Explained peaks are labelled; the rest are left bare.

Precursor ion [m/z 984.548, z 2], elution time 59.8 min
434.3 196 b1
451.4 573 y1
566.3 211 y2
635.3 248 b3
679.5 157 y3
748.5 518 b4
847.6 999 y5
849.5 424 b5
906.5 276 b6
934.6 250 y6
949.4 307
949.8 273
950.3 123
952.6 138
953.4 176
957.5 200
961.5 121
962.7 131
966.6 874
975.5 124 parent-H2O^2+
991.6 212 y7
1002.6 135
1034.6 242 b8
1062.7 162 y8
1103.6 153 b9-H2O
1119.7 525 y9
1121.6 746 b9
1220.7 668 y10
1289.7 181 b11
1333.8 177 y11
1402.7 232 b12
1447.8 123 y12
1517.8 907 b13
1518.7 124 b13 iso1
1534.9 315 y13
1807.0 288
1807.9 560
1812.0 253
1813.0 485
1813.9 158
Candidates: {"(+304.21)-ESNITGAGSPALDK(+304.21)": "confident, 99%"}
Monoisotopic mass: 1967.0821 Da | Protein match: Oligopeptide ABC transporter, periplasmic oligopeptide-binding protein OppA (KY5_0067, A0A291Q0Q4) | Protein positions: 480-493 | Observed mass: 1967.081 Da | Order not fixed by the main ion series: P10-A11

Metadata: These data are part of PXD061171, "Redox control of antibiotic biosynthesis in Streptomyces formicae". In terms of species, the sample is from Streptomyces formicae. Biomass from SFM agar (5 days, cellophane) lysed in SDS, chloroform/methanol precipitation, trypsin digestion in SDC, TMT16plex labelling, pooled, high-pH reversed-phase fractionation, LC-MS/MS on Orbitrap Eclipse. Sample details: material: whole-cell biomass; medium: SFM agar; time: 5 days growth. The proteins had been digested by trypsin. How were the spectra acquired? On Orbitrap Eclipse, using CID. Fragment masses are of low resolution, good to about 0.5 m/z.